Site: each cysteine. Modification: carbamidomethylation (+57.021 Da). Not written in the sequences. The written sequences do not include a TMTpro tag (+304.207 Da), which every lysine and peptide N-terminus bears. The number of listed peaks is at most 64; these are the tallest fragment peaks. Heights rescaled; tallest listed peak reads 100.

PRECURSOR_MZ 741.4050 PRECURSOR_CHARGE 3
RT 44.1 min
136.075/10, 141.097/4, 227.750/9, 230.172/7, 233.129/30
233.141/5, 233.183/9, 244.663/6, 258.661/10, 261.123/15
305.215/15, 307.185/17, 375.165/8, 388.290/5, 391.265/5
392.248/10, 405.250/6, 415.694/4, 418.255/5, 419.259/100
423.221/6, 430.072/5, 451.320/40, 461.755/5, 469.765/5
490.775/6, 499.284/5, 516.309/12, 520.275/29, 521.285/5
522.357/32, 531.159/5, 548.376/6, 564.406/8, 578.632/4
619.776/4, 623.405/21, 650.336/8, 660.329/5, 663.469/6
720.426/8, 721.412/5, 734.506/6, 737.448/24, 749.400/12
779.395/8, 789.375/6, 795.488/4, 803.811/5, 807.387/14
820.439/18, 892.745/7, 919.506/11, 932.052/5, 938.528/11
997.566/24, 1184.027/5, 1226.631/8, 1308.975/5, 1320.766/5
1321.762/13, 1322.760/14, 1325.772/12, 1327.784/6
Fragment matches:
451.320  y1 +K
522.357  y2 +A
623.405  y3 +T
737.448  y4 +N
997.566  y6 +PY
499.284  y6²⁺
419.259  b1 +N
516.309  b2 +P
938.528  b6
720.426  y4-NH3
490.775  y6-NH3²⁺
391.265  a1
233.129  internal-PY-CO
261.123  internal-PY
375.165  internal-PYN
405.250  internal-PPPL
423.221  internal-PPLD
520.275  internal-PPPLD
136.075  immonium Y
305.215  tag ion
Interpretation: NPPPLDASEPYNTAK
Estimated confidence: near certain, 99%
Mods: only the fixed ones; Calculated mass: 2221.1876 Da; Precursor mass error: +2.5 ppm; Matched intensity: 56%; Bond coverage: 8 of 14; Protein match: Lipoyl synthase, mitochondrial (LIAS, O43766); Residues: 151-165; Precursor neutral mass: 2221.193 Da; Order not shown by the fragments: P3-D6, A7-E9, P10-Y11

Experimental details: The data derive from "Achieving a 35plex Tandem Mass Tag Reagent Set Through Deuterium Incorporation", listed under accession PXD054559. The material is from Homo sapiens. The sample: material: cells. Proteolysis: trypsin. Frag. method: HCD.